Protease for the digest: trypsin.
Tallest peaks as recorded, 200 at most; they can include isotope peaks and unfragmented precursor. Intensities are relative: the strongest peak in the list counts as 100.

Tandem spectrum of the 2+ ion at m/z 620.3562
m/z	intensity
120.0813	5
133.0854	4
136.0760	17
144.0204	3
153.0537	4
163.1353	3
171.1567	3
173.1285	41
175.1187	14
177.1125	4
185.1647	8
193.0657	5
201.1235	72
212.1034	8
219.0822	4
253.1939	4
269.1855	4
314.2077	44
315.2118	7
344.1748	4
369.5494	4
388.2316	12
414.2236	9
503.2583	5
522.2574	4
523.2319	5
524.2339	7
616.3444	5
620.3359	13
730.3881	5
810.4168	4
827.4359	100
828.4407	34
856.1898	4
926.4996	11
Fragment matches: 173.1285 -> a2 | 175.1187 -> y1 | 201.1235 -> b2 | 212.1034 -> int(PN) | 314.2077 -> b3 | 315.2118 -> b3 isotope | 388.2316 -> y3 | 414.2236 -> y7^2 | 503.2583 -> y4 | 616.3444 -> y5 | 730.3881 -> y6 | 810.4168 -> y7-NH3 | 827.4359 -> y7 | 828.4407 -> y7 isotope | 926.4996 -> y8
Shortlist:
1. SILVPNIDNVR (0.99)
PTMs: none
Molecular formula: C54H94N16O17
Intensity explained: 78%
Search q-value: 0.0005
Protein: Dynein (PTSG_09935, F2UNK1)
Measured neutral mass: 1238.698 Da